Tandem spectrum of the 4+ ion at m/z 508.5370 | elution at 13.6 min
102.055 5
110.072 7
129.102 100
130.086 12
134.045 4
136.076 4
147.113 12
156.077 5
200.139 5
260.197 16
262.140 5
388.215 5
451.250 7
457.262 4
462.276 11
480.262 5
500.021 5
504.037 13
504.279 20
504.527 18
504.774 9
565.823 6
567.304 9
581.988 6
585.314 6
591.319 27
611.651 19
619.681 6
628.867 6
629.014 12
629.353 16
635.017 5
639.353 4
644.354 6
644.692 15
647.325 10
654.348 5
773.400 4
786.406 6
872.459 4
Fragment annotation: 147.113 (y(1)+) | 260.197 (y(2)+) | 647.325 (y(5)+) | 388.215 (y(6)++) | 565.823 (y(9)++) | 644.692 (y(15)+++) | 644.354 (b(5)+) | 773.400 (b(6)+) | 451.250 (b(7)++) | 628.867 (b(10)++) | 462.276 (b(11)+++) | 591.319 (b(14)+++) | 629.014 (b(15)+++) | 129.102 (y(1)-H2O+) | 130.086 (y(1)-NH3+) | 504.037 (precursor-H2O++++) | 504.279 (precursor-NH3++++) | 102.055 (imm E) | 504.527 (precursor-NH3++++ isotope) | 504.774 (precursor-NH3++++ 2nd isotope) | 629.353 (b(15)+++ isotope)
Hits:
- VMRKEEKLNKKEEELK (firm, 99%)
Theoretical neutral mass: 2030.1194 Da; Backbone bonds with an ion: 8 of 15; Protein: Gap junction alpha-1 protein (GJA1, P17302); Measured neutral mass: 2030.119 Da

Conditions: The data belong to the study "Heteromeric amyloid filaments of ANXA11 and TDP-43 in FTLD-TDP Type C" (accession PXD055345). The sample was obtained from Homo sapiens. Recorded for this sample: material: prefrontal cortex, sarkosyl-insoluble filament extract; clinical group: FTLD-TDP type C; extract: sarkosyl-insoluble, chymotrypsin digest; fraction: 1. Enzymatic digestion was performed using chymotrypsin. Instrument = Q Exactive Plus; fragmentation = HCD.